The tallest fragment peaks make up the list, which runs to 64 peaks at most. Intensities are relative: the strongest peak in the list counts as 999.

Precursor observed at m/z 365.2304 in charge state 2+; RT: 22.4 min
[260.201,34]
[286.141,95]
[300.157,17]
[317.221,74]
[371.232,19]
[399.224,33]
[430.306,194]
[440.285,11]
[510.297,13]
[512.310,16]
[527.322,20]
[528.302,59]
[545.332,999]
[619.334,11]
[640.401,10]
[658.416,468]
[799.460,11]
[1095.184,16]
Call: ALDLGLK
Confidence: high, 90%
Alternatives: none in contention
Modified residues: none | Molecular formula: C33H60N8O10 | Calculated mass: 728.4432 Da | Explained intensity: 95% | Precursor neutral mass: 728.446 Da | Stretches of unproven order: L6-K7
Interpreted peaks:
- 260.201: y2
- 286.141: int(DLG)
- 300.157: b3
- 317.221: y3
- 399.224: int(LDLG)
- 430.306: y4
- 527.322: y5-H2O
- 528.302: y5-NH3
- 545.332: y5
- 640.401: y6-H2O
- 658.416: y6

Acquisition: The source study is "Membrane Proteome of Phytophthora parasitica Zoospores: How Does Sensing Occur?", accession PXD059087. The sample under study is from Phytophthora nicotianae. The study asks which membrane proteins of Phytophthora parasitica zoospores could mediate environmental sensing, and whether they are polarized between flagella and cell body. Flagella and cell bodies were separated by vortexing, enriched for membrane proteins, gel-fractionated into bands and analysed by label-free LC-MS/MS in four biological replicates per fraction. The sample: material: zoospore flagella membrane fraction; time: zoospore stage; medium: V8 liquid medium, then 2% water agar for 7 days, zoospores released in water; extract: membrane-enriched (Mem-PER), SDS-PAGE gel band in-gel tryptic digest. Digestion: trypsin. The measurements were made on timsTOF Pro.